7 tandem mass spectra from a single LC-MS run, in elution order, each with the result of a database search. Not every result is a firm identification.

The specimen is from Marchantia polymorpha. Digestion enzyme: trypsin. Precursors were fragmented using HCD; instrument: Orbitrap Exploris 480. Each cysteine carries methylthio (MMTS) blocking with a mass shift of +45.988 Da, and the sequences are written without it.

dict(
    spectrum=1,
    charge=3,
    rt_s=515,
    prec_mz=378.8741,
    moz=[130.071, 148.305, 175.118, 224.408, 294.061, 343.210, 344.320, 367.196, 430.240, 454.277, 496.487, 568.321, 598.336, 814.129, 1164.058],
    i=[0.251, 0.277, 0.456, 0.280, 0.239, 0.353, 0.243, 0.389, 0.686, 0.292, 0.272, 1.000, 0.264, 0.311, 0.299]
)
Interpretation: TRPVNHSPAR
Posterior probability: 0.90
Mods: none; Explained intensity: 50%; Bonds covered: 5 of 9; Measured neutral mass: 1133.600 Da
Identified fragments:
mz,ion
175.118,y1
343.210,y3
430.240,y4
454.277,b4
568.321,b5

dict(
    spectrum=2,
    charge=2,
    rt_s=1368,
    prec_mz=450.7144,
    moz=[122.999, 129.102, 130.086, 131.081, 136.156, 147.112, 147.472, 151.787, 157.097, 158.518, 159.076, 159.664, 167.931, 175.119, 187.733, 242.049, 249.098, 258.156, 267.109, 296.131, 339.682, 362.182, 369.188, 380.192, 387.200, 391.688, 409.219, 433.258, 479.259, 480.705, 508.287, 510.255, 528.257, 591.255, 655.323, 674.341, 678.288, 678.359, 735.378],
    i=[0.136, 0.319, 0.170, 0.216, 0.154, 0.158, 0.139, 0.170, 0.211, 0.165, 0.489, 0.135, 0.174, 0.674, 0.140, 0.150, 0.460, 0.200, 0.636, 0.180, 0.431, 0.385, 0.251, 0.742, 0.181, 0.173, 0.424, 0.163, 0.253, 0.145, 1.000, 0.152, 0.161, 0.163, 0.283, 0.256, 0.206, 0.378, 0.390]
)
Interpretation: TGSM(+15.99)VAYR
Posterior probability: 0.85
Alternative assignments: other, 0.15
Mods: oxidation on M4; Explained intensity: 34%; Bonds covered: 5 of 7; Measured neutral mass: 899.414 Da
Identified fragments:
mz,ion
131.081,a2
159.076,b2
175.119,y1
409.219,y3
508.287,y4
655.323,y5
678.359,y6-CH4SO
735.378,y7-CH4SO

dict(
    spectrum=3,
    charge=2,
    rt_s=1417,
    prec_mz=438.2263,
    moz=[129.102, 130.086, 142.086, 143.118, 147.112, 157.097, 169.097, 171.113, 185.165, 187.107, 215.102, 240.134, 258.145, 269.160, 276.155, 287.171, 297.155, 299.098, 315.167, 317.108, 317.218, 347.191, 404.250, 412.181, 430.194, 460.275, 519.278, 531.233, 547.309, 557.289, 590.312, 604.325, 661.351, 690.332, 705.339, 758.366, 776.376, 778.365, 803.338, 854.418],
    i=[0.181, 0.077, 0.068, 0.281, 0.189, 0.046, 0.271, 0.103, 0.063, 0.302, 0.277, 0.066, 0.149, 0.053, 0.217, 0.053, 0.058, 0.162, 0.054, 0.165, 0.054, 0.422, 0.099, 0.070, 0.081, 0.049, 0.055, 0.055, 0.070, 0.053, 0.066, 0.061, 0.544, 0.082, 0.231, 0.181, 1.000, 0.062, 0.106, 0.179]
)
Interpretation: VADADSGLK
Posterior probability: 0.99
Mods: none; Explained intensity: 42%; Bonds covered: 7 of 8; Measured neutral mass: 874.438 Da
Identified fragments:
mz,ion
129.102,y1-H2O
130.086,y1-NH3
143.118,a2
147.112,y1
171.113,b2
258.145,a3
317.218,y3
404.250,y4
519.278,y5
590.312,y6
705.339,y7
758.366,y8-H2O
776.376,y8

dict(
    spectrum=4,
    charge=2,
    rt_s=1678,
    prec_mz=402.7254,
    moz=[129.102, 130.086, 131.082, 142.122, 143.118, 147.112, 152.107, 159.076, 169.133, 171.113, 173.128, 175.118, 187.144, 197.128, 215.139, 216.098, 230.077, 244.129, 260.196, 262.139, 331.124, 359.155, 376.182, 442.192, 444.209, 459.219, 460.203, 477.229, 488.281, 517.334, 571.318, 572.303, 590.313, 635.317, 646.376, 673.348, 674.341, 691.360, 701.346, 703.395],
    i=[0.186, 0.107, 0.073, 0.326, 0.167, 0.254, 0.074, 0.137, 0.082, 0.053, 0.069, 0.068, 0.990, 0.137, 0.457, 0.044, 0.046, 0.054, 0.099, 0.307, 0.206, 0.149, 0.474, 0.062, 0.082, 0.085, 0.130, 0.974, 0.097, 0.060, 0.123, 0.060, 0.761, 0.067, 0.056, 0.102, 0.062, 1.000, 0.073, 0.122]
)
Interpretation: TGEASVLK
Posterior probability: 0.95
Mods: none; Explained intensity: 20%; Bonds covered: 6 of 7; Measured neutral mass: 803.436 Da
Identified fragments:
mz,ion
129.102,y1-H2O
130.086,y1-NH3
131.082,a2
147.112,y1
159.076,b2
215.139,y4-NH3^2+
260.196,y2
359.155,b4
517.334,y5
646.376,y6
703.395,y7
Another precursor seems to contribute: ITITNDK, charge 2, m/z 402.73; its peaks: y2 262.139, y3 376.182, y4 477.229, y5 590.313, y6 691.360

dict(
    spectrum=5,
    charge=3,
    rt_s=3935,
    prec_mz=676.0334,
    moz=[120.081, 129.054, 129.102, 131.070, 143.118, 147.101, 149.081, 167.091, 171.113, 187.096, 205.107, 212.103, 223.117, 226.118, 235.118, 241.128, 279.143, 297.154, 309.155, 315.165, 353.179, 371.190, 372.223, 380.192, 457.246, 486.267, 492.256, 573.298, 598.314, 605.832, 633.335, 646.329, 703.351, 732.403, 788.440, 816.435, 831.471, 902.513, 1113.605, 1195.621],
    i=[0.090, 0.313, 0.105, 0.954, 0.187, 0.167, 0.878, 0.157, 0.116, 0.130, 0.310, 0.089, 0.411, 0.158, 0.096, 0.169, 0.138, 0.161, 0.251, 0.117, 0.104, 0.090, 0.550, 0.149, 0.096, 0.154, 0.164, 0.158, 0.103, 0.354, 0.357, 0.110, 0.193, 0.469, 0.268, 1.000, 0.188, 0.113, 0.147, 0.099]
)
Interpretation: unassigned
Measured neutral mass: 2025.078 Da

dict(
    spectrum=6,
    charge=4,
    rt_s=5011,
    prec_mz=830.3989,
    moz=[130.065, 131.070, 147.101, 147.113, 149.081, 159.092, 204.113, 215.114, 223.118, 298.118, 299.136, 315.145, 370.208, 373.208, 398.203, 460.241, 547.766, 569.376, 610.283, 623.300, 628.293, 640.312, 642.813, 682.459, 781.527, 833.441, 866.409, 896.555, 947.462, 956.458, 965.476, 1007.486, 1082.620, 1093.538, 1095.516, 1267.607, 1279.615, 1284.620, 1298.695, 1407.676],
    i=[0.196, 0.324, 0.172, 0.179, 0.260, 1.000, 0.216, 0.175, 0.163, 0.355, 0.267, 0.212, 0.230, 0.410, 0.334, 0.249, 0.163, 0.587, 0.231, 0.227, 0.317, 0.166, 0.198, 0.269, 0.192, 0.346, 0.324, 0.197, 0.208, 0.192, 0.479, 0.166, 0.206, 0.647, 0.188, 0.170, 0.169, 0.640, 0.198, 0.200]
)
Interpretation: unidentified
Measured neutral mass: 3317.566 Da

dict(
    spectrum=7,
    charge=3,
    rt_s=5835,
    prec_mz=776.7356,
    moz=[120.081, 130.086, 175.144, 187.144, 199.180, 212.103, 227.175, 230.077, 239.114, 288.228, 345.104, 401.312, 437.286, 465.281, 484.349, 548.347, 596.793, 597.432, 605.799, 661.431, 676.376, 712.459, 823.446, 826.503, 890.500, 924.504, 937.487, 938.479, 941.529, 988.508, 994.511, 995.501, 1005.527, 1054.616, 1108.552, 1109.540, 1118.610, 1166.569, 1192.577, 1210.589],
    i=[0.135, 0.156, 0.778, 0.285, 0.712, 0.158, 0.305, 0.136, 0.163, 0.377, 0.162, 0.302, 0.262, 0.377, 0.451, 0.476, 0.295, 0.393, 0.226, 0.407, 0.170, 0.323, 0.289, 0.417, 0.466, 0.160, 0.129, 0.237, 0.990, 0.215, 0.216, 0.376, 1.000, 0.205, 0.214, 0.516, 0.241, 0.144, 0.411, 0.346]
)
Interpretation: unassigned
Measured neutral mass: 2327.185 Da